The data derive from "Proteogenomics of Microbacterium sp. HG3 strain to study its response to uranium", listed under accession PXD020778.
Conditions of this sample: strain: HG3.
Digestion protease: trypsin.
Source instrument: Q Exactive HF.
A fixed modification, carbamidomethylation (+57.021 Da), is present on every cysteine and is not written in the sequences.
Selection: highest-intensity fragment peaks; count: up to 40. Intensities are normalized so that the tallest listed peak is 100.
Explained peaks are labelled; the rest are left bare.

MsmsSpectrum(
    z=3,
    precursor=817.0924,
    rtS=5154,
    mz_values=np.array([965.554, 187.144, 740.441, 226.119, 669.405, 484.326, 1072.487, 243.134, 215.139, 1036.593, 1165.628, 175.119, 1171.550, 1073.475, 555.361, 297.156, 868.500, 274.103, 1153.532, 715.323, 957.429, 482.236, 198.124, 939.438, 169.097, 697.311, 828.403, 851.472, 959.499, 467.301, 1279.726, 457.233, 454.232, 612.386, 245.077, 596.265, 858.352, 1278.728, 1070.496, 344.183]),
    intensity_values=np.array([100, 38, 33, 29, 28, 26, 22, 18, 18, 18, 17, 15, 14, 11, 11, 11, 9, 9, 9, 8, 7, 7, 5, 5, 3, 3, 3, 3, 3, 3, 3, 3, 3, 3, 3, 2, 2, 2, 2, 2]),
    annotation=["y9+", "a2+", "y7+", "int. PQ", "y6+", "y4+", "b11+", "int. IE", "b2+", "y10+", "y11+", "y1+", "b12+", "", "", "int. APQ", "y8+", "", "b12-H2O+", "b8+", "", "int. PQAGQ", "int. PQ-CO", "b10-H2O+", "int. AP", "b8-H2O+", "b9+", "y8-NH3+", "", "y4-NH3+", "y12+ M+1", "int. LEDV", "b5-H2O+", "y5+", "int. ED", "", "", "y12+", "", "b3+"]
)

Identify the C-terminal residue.
Arginine, symbol R.

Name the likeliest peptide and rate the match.
  TIEGAGGELEDVIEAPQAGQPLVR - confident

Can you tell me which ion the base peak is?
m/z 965.554 is due to y9+, that is, the last 9 residues (PQAGQPLVR), charge 1+.